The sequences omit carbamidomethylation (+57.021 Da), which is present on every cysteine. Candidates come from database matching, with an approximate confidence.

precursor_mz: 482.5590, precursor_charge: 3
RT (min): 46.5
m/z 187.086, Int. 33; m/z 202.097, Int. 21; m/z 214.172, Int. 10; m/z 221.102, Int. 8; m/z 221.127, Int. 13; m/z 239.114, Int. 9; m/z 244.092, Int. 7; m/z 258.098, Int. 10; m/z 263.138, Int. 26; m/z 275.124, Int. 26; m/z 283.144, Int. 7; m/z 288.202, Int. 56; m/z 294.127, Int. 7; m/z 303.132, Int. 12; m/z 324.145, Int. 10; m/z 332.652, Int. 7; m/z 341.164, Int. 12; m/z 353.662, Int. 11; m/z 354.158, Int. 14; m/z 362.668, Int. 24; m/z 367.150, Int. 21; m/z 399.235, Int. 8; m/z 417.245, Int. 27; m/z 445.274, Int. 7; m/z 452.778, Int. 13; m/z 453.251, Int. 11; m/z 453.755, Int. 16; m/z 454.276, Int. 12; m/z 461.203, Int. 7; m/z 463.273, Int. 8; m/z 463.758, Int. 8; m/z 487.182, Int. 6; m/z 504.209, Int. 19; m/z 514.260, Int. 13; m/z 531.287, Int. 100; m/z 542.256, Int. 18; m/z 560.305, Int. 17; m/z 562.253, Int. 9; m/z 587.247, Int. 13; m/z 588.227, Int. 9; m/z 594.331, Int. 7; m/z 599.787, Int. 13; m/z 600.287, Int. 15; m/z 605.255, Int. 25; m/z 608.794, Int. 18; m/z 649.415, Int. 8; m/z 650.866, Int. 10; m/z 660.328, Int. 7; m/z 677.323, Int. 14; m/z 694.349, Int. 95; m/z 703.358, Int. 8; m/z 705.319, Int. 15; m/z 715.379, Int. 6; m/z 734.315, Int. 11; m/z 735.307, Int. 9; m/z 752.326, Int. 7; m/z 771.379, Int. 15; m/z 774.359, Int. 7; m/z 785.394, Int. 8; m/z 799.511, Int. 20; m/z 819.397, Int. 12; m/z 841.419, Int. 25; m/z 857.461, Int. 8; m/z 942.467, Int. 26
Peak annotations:
288.202: y2
417.245: y3
531.287: y4
694.349: y5
841.419: y6
942.467: y7
608.794: y9^2
367.150: b2
504.209: b3
605.255: b4
303.132: b4^2
752.326: b5
399.235: y3-H2O
514.260: y4-NH3
677.323: y5-NH3
599.787: y9-H2O^2
600.287: y9-NH3^2
587.247: b4-H2O
294.127: b4-H2O^2
734.315: b5-H2O
202.097: a1
221.102: int. HT-H2O
239.114: int. HT
244.092: int. NE
275.124: int. HH
Proposed peptide: [Carbamyl]-WHHTFYNELR, probability 99%
Formula: C67H88N20O17 | Calculated monoisotopic mass: 1444.6636 Da | Precursor error: -5.8 ppm | Neutral mass: 1444.655 Da | Order taken from the database: L9-R10

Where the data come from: The biological source of the sample is Homo sapiens. Sample details: strain: BT-474; material: cultured breast cancer cells; extract: full proteome, hydrophilic strong anion exchange fractionation; fraction: 24. For these spectra the fragmentation method was HCD.